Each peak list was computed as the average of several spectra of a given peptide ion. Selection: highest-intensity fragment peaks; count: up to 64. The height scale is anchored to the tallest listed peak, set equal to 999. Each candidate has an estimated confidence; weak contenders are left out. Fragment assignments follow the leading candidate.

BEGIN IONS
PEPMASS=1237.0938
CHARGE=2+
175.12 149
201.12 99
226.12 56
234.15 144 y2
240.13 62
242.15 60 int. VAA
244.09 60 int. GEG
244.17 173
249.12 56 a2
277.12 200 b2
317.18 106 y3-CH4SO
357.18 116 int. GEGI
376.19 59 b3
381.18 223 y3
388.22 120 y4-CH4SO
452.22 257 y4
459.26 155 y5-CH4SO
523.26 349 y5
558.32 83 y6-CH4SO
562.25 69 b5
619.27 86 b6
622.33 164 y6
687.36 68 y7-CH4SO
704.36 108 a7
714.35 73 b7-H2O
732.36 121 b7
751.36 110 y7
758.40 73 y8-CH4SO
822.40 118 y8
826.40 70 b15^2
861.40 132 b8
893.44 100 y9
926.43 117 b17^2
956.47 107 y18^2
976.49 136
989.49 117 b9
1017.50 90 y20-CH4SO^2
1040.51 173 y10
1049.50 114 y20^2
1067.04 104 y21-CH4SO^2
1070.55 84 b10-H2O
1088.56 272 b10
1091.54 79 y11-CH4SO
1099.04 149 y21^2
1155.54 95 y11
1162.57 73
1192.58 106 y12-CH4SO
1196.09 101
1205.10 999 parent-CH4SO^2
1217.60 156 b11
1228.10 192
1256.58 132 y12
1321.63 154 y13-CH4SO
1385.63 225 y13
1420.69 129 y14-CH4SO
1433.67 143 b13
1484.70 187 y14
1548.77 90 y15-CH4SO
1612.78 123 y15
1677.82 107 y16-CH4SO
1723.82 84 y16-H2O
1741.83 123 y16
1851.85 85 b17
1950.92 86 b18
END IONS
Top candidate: FEVGEGIEKVETDFAAEVAAM[Oxidation]SK
P(correct): 0.99
Modifications: oxidation on M21
Molecular formula: C108H169N25O39S
Explained intensity: 88%
Bond coverage: 19 of 22
Protein: Elongation factor Ts (tsf, P0A6P1)
Organism: Escherichia coli
Order not shown by the fragments: F1-E2, G4-E5, S22-K23

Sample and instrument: Sample: Escherichia coli. Fragmentation was done with HCD.